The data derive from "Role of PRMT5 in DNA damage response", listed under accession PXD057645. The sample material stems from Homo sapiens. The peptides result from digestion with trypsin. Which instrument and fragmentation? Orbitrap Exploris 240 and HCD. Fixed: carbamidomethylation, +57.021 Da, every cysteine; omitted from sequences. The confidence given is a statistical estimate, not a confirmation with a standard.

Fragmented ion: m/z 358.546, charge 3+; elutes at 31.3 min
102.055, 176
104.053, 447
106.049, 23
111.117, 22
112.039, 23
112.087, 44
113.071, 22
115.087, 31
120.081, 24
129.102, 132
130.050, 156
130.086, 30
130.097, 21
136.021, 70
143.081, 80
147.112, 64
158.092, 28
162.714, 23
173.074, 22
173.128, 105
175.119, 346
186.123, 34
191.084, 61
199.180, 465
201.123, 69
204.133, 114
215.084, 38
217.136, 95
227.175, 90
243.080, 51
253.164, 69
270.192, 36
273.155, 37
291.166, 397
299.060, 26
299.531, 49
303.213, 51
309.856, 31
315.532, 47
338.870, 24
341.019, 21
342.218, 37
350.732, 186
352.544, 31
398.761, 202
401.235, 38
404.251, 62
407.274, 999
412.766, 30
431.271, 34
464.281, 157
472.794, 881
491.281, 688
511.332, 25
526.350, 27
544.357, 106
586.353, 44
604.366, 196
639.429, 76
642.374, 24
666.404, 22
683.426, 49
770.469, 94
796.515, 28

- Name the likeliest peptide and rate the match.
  {"(ac)-SMLRLQKR": 0.99}

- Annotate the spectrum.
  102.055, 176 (a1)
104.053, 447 (imm M)
106.049, 23 (?)
111.117, 22 (?)
112.039, 23 (?)
112.087, 44 (imm R-NH3)
113.071, 22 (?)
115.087, 31 (?)
120.081, 24 (?)
129.102, 132 (?)
130.050, 156 (b1)
130.086, 30 (?)
130.097, 21 (?)
136.021, 70 (?)
143.081, 80 (?)
147.112, 64 (?)
158.092, 28 (y1-NH3)
162.714, 23 (?)
173.074, 22 (?)
173.128, 105 (?)
175.119, 346 (y1)
186.123, 34 (?)
191.084, 61 (?)
199.180, 465 (?)
201.123, 69 (?)
204.133, 114 (?)
215.084, 38 (?)
217.136, 95 (?)
227.175, 90 (?)
243.080, 51 (b2-H2O)
253.164, 69 (?)
270.192, 36 (int(LR))
273.155, 37 (?)
291.166, 397 (?)
299.060, 26 (?)
299.531, 49 (?)
303.213, 51 (y2)
309.856, 31 (?)
315.532, 47 (y7^3)
338.870, 24 (?)
341.019, 21 (?)
342.218, 37 (y5-NH3^2)
350.732, 186 (y5^2)
352.544, 31 (parent-H2O^3)
398.761, 202 (y6-NH3^2)
401.235, 38 (int(MLR))
404.251, 62 (?)
407.274, 999 (y6^2)
412.766, 30 (?)
431.271, 34 (y3)
464.281, 157 (y7-NH3^2)
472.794, 881 (y7^2)
491.281, 688 (?)
511.332, 25 (int(LRLQ))
526.350, 27 (?)
544.357, 106 (y4)
586.353, 44 (?)
604.366, 196 (?)
639.429, 76 (?)
642.374, 24 (?)
666.404, 22 (?)
683.426, 49 (y5-NH3)
770.469, 94 (?)
796.515, 28 (y6-NH3)